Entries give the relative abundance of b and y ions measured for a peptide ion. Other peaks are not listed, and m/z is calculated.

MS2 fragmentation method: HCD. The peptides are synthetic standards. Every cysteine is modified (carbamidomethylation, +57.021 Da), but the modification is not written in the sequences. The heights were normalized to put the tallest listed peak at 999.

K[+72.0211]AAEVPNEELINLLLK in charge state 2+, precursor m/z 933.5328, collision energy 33
147.113; 139 (y1)
260.197; 84 (y2)
272.160; 385 (b2)
343.198; 683 (b3)
373.281; 43 (y3)
472.240; 449 (b4)
571.309; 131 (b5)
600.408; 137 (y5)
648.382; 46 (y11++)
713.492; 57 (y6)
826.576; 68 (y7)
911.447; 736 (b8)
955.619; 39 (y8)
1040.490; 31 (b9)
1198.704; 54 (y10)
1295.757; 999 (y11)
1394.825; 84 (y12)
1594.905; 50 (y14)

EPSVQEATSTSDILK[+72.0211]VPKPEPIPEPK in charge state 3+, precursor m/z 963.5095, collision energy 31
147.113; 141 (y1)
187.108; 136 (y3++)
227.103; 129 (b2)
244.166; 927 (y2)
314.135; 64 (b3)
413.203; 155 (b4)
453.750; 38 (y8++)
470.261; 573 (y4)
517.798; 8 (y9++)
541.262; 81 (b5)
566.324; 106 (y10++)
670.304; 76 (b6)
680.398; 110 (y6)
715.916; 19 (y12++)
741.341; 47 (b7)
772.458; 153 (y13++)
829.000; 70 (y14++)
842.389; 53 (b8)
886.514; 19 (y15++)
906.493; 376 (y8)
930.030; 8 (y16++)
980.554; 103 (y17++)
1024.070; 189 (y18++)
1034.588; 37 (y9)
1074.594; 282 (y19++)
1110.112; 284 (y20++)
1131.641; 999 (y10)
1174.633; 279 (y21++)
1210.134; 15 (b22++)
1230.709; 428 (y11)
1232.528; 24 (b12)
1238.663; 154 (y22++)
1331.713; 16 (y24++)
1345.612; 27 (b13)
1430.825; 144 (y12)
1458.696; 40 (b14)
1543.909; 65 (y13)
1656.994; 33 (y14)
1772.020; 11 (y15)
1859.052; 10 (y16)

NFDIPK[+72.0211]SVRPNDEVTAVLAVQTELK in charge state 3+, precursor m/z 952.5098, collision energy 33
147.113; 839 (y1)
260.197; 98 (y2)
262.119; 140 (b2)
389.239; 528 (y3)
451.271; 277 (y8++)
490.287; 123 (y4)
618.346; 999 (y5)
717.414; 397 (y6)
942.015; 135 (y17++)
1070.058; 552 (b19++)
1119.592; 112 (b20++)
1129.600; 106 (b9)
1226.653; 152 (b10)

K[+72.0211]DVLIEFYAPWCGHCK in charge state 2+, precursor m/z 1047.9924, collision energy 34
147.113; 538 (y1)
316.150; 774 (b2)
415.219; 999 (b3)
501.224; 145 (y4)
528.303; 174 (b4)
944.387; 90 (y7)

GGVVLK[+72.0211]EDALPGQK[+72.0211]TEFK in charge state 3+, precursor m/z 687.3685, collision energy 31
115.050; 20 (b2)
147.113; 331 (y1)
214.119; 126 (b3)
294.181; 213 (y2)
313.187; 196 (b4)
362.697; 61 (y5++)
426.271; 92 (b5)
503.764; 999 (y8++)
524.271; 210 (y4)
560.306; 16 (y9++)
604.830; 15 (b12++)
626.387; 38 (b6)
724.388; 95 (y5)
819.441; 9 (b15++)
852.446; 50 (y6)
909.468; 132 (y7)
941.494; 264 (b9)
1006.520; 855 (y8)
1054.578; 93 (b10)
1119.604; 55 (y9)
1305.668; 29 (y11)